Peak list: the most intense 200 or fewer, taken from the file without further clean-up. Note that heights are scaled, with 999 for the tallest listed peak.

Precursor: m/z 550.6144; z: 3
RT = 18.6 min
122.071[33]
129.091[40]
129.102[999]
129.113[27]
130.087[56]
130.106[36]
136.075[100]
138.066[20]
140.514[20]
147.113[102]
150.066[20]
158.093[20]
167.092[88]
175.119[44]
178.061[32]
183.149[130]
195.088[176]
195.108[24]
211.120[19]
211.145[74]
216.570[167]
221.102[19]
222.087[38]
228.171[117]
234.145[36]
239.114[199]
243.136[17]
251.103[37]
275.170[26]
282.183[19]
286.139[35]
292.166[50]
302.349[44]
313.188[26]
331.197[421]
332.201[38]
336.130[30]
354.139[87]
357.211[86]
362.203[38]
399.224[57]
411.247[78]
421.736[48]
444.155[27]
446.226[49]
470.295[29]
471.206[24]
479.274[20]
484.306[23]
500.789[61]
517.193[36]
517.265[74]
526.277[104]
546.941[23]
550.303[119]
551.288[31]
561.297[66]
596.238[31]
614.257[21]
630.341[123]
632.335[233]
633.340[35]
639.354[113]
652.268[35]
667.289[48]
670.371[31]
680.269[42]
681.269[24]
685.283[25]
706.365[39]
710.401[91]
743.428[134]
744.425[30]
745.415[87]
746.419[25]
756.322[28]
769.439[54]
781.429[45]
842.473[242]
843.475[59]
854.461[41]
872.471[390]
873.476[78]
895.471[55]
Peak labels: 147.113 y1 | 275.170 y3 | 362.203 y4 | 561.297 y6 | 632.335 y7 | 745.415 y8 | 842.473 y9 | 421.736 y9++ | 706.365 y13++ | 239.114 b2 | 354.139 b3 | 680.269 b5 | 129.102 y1-H2O | 130.087 y1-NH3 | 221.102 b2-H2O | 336.130 b3-H2O | 211.120 a2 | 652.268 a5 | 282.183 int(PLA) | 136.075 immonium Y | 130.106 y1-H2O M+1 | 633.340 y7 M+1 | 681.269 b5 M+1 | 746.419 y8 M+1 | 843.475 y9 M+1
Match: THDYYKPLAAQSGAK (confidence 99%)
Modified residues: none | Molecular formula: C74H112N20O23 | Calculated monoisotopic mass: 1648.8209 Da | Precursor mass error: +0.3 ppm | Explained intensity: 40% | Bonds covered: 10 of 14 | Source protein: Dynamin GTPase (QR46_4229, A0A132NNZ5) | Protein positions: 280-294 | Protein's organism: Giardia duodenalis | Observed mass: 1648.821 Da | Stretches of unproven order: T1-H2, A10-Q11, G13-A14
Likely also present: VKEILADPSK, 2+, precursor 550.32. Ions: 228.171 b2 | 234.145 y2 | 331.197 y3 | 357.211 b3 | 446.226 y4 | 470.295 b4 | 517.265 y5 | 630.341 y6 | 743.428 y7 | 769.439 b7 | 872.471 y8

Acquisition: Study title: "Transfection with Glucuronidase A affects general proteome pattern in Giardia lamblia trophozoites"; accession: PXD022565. Sampled organism(s): Giardia duodenalis assemblage B. Trophozoite pellets lysed in 8 M urea, reduced, alkylated, acetone precipitated, trypsin digested; 500 ng injected in triplicate on EASY-nLC 1000 C18 60 min gradient, Q Exactive HF, top-15 data-dependent acquisition. Sample conditions: strain: WBC6; material: trophozoites; genotype: wild type (untransfected); medium: modified TYI-S-33. Proteolysis: trypsin. Run on Q Exactive HF, fragmented with HCD.